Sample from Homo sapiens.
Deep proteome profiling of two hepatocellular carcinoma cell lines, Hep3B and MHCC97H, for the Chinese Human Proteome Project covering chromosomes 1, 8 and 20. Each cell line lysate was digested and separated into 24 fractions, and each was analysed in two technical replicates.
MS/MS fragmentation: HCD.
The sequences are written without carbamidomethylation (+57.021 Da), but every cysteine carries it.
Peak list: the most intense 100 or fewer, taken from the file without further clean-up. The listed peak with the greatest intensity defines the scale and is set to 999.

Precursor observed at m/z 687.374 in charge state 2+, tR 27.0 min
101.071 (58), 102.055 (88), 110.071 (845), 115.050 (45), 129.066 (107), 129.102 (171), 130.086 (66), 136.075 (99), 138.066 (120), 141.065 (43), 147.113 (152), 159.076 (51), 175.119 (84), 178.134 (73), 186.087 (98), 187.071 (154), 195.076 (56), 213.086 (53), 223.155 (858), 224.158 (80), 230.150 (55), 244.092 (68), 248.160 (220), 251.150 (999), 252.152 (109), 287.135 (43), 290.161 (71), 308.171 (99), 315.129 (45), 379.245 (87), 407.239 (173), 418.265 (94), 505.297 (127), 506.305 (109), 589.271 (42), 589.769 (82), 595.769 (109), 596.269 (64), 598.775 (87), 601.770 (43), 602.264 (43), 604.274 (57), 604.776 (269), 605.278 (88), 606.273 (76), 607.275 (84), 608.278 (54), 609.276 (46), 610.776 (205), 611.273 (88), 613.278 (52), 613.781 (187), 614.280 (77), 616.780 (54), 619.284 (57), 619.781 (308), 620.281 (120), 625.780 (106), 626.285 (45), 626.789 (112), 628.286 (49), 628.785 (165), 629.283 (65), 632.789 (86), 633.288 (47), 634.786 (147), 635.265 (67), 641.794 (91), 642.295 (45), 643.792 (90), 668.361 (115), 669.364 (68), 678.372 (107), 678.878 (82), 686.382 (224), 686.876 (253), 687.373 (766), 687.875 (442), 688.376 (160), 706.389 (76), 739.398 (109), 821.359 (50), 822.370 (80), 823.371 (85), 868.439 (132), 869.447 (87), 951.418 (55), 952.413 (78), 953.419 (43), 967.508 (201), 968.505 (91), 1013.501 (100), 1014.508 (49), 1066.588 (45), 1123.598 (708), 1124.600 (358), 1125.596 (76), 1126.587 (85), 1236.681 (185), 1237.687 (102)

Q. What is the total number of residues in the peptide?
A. Residues: 13.

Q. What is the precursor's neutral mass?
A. The m/z less the proton mass (1.00728), all multiplied by 2, is 1372.733 Da.

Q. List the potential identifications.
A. HLGVVEAYSGLTK
Confidence: confident, 99%
Runners-up: n/a

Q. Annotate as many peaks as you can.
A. 102.055 -> immonium E, 110.071 -> immonium H, 129.102 -> y1-H2O, 130.086 -> y1-NH3, 136.075 -> immonium Y, 147.113 -> y1, 223.155 -> a2, 224.158 -> a2 13C, 230.150 -> y2-H2O, 248.160 -> y2, 251.150 -> b2, 252.152 -> b2 13C, 290.161 -> b3-H2O, 308.171 -> b3, 379.245 -> a4, 407.239 -> b4, 418.265 -> y4, 505.297 -> y5, 668.361 -> y6, 669.364 -> y6 13C, 678.372 -> precursor-H2O^2+, 678.878 -> precursor-H2O^2+ 13C, 687.373 -> precursor^2+, 687.875 -> precursor^2+ 13C, 688.376 -> precursor^2+ 13C2, 706.389 -> b7, 739.398 -> y7, 868.439 -> y8, 869.447 -> y8 13C, 967.508 -> y9, 968.505 -> y9 13C, 1013.501 -> b10, 1014.508 -> b10 13C, 1123.598 -> y11, 1124.600 -> y11 13C, 1125.596 -> y11 13C2, 1126.587 -> b11, 1236.681 -> y12, 1237.687 -> y12 13C

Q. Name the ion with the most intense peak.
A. m/z 251.150, ion b2, the first 2 residues (HL), charge 1+.

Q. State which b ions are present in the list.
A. b2, b3, b4, b7, b10 and b11.

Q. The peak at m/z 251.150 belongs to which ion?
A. Ion b2 is the peak at m/z 251.150: the first 2 residues (HL), charge 1+.